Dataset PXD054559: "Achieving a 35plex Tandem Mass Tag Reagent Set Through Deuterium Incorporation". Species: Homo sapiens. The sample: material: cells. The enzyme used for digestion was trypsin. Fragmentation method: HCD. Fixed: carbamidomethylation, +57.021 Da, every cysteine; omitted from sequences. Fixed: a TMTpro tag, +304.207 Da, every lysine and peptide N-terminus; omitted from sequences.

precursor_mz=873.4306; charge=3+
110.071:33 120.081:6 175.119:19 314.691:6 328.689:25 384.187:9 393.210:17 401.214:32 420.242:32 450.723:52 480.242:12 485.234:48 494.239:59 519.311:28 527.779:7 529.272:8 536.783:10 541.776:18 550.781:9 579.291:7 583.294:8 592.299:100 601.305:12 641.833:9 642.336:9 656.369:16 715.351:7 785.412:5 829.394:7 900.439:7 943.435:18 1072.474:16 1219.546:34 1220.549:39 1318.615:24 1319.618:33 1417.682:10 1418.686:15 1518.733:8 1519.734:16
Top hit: DVHEDSLTVVFENNWQPER 99%
Mods: only the fixed ones | Chemical formula: C109[13C]7H173N29[15N]2O38 | Matched intensity: 92% | Bond coverage: 17 of 18 | Protein match: RNA-binding protein FXR1 (FXR1, P51114) | Residues: 22-40 | Organism: Homo sapiens | Residues whose order the peaks leave open: P17-E18
Labelled peaks: 110.071 = imm H, 120.081 = imm F, 175.119 = y1, 328.689 = b3++, 384.187 = y3-NH3, 393.210 = b4++, 401.214 = y3, 420.242 = b1, 450.723 = b5++, 485.234 = b6-H2O++, 494.239 = b6++, 519.311 = b2, 529.272 = y4, 541.776 = b7-H2O++, 550.781 = b7++, 592.299 = b8-H2O++, 601.305 = b8++, 641.833 = b9-H2O++, 642.336 = b9-H2O++ isotope, 656.369 = b3, 715.351 = y5, 785.412 = b4, 829.394 = y6, 900.439 = b5, 943.435 = y7, 1072.474 = y8, 1219.546 = y9, 1220.549 = y9 isotope, 1318.615 = y10, 1319.618 = y10 isotope, 1417.682 = y11, 1418.686 = y11 isotope, 1518.733 = y12